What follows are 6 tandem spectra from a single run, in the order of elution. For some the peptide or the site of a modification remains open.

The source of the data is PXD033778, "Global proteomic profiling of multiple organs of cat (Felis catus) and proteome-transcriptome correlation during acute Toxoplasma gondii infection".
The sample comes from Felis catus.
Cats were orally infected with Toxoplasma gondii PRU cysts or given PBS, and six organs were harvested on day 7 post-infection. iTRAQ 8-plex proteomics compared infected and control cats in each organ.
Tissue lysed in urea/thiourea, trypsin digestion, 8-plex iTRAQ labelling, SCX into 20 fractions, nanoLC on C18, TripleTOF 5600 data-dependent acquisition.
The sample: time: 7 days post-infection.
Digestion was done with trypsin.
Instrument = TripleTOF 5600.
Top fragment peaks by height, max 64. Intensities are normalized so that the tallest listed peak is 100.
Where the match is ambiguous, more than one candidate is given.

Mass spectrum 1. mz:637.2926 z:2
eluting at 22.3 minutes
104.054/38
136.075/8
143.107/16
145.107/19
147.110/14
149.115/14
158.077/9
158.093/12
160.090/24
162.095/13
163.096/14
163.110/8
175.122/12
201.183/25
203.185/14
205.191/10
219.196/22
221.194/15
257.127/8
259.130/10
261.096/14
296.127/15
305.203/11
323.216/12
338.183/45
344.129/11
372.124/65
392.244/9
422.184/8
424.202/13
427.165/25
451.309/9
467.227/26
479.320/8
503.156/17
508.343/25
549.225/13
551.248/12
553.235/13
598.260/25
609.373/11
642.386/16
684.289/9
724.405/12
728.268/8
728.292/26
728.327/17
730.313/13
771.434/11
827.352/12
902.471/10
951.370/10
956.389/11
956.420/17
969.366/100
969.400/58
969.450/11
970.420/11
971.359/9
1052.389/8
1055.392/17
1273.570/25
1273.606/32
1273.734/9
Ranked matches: not identified

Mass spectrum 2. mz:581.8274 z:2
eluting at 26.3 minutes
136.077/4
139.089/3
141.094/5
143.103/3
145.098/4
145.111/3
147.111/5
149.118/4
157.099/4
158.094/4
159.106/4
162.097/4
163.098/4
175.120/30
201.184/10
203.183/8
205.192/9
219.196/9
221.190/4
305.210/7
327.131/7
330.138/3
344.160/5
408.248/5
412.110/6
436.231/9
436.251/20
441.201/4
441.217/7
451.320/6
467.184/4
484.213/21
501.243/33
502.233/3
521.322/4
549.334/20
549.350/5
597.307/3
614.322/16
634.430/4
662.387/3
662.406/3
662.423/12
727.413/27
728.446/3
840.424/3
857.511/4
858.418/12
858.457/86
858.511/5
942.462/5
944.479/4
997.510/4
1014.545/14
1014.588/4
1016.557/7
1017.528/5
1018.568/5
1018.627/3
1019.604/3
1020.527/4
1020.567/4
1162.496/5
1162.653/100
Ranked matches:
  [iTRAQ8plex]-MLLPGGDR (prob. 60%)
Fragment matches:
136.077/4 n/a
139.089/3 n/a
141.094/5 n/a
143.103/3 n/a
145.098/4 n/a
145.111/3 n/a
147.111/5 n/a
149.118/4 n/a
157.099/4 n/a
158.094/4 y1-NH3+
159.106/4 n/a
162.097/4 n/a
163.098/4 n/a
175.120/30 y1+
201.184/10 n/a
203.183/8 n/a
205.192/9 n/a
219.196/9 n/a
221.190/4 n/a
305.210/7 n/a
327.131/7 int PGGD
330.138/3 y3-NH3+
344.160/5 n/a
408.248/5 n/a
412.110/6 n/a
436.231/9 n/a
436.251/20 b1+
441.201/4 n/a
441.217/7 n/a
451.320/6 n/a
467.184/4 n/a
484.213/21 y5-NH3+
501.243/33 y5+
502.233/3 n/a
521.322/4 n/a
549.334/20 b2+
549.350/5 n/a
597.307/3 y6-NH3+
614.322/16 y6+
634.430/4 a3+
662.387/3 n/a
662.406/3 n/a
662.423/12 b3+
727.413/27 y7+
728.446/3 n/a
840.424/3 n/a
857.511/4 n/a
858.418/12 n/a
858.457/86 n/a
858.511/5 n/a
942.462/5 n/a
944.479/4 n/a
997.510/4 n/a
1014.545/14 n/a
1014.588/4 n/a
1016.557/7 n/a
1017.528/5 n/a
1018.568/5 n/a
1018.627/3 n/a
1019.604/3 n/a
1020.527/4 n/a
1020.567/4 n/a
1162.496/5 n/a
1162.653/100 parent+

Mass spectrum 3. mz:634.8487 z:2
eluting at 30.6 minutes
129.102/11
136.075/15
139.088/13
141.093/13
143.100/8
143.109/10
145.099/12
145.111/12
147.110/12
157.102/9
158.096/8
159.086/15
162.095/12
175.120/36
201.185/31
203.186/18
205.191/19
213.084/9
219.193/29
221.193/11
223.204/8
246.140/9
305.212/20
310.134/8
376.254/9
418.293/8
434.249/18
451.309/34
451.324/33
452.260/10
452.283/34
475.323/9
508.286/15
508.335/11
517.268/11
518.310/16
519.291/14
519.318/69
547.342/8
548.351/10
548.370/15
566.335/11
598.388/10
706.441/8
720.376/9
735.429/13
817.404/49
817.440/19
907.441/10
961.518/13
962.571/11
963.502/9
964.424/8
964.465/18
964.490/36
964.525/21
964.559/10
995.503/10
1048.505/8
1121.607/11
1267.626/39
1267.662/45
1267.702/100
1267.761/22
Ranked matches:
  [iTRAQ8plex]-FPPDSFVR (prob. 70%)
Fragment matches:
129.102/11 n/a
136.075/15 n/a
139.088/13 n/a
141.093/13 n/a
143.100/8 n/a
143.109/10 n/a
145.099/12 n/a
145.111/12 n/a
147.110/12 n/a
157.102/9 n/a
158.096/8 n/a
159.086/15 n/a
162.095/12 n/a
175.120/36 y1+
201.185/31 n/a
203.186/18 n/a
205.191/19 n/a
213.084/9 n/a
219.193/29 n/a
221.193/11 n/a
223.204/8 n/a
246.140/9 n/a
305.212/20 cleaved tag
310.134/8 n/a
376.254/9 n/a
418.293/8 n/a
434.249/18 n/a
451.309/34 n/a
451.324/33 n/a
452.260/10 n/a
452.283/34 b1+
475.323/9 n/a
508.286/15 y4+
508.335/11 n/a
517.268/11 n/a
518.310/16 n/a
519.291/14 n/a
519.318/69 n/a
547.342/8 n/a
548.351/10 n/a
548.370/15 n/a
566.335/11 n/a
598.388/10 n/a
706.441/8 n/a
720.376/9 y6+
735.429/13 n/a
817.404/49 y7+
817.440/19 n/a
907.441/10 n/a
961.518/13 n/a
962.571/11 n/a
963.502/9 n/a
964.424/8 n/a
964.465/18 n/a
964.490/36 n/a
964.525/21 n/a
964.559/10 n/a
995.503/10 b6+
1048.505/8 n/a
1121.607/11 n/a
1267.626/39 n/a
1267.662/45 n/a
1267.702/100 n/a
1267.761/22 n/a

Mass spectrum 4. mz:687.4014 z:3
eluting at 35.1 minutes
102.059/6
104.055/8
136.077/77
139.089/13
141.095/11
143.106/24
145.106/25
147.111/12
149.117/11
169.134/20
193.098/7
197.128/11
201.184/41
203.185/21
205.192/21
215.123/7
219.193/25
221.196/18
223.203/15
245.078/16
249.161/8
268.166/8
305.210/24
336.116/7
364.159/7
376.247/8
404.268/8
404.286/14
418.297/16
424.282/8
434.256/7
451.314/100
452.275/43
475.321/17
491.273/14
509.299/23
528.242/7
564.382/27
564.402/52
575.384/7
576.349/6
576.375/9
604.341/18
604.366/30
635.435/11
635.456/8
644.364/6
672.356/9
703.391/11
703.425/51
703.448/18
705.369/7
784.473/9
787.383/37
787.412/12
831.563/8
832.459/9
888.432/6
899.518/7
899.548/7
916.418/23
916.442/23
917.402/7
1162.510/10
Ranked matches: no confident match

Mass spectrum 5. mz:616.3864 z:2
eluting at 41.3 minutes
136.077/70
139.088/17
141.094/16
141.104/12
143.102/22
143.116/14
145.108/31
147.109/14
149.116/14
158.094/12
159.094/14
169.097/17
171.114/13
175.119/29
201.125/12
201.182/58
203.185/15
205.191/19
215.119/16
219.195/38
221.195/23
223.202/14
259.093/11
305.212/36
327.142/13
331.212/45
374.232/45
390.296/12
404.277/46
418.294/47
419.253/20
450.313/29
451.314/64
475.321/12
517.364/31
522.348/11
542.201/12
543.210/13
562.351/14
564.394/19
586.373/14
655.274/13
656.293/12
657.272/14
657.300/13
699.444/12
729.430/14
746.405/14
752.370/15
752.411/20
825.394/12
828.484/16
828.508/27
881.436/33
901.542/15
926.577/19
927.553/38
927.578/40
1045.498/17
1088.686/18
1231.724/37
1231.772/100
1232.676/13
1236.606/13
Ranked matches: unidentified

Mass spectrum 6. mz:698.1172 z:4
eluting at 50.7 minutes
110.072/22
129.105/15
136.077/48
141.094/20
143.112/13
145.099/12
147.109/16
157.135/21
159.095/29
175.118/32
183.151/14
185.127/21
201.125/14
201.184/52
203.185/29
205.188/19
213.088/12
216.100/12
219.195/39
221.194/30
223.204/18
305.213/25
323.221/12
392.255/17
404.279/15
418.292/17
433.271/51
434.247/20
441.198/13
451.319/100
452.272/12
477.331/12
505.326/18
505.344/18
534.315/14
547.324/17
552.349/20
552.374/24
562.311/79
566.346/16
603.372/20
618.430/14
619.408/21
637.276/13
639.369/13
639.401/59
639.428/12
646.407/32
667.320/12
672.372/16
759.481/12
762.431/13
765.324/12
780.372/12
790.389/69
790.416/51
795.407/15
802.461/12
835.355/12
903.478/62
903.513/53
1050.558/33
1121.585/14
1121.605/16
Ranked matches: unassigned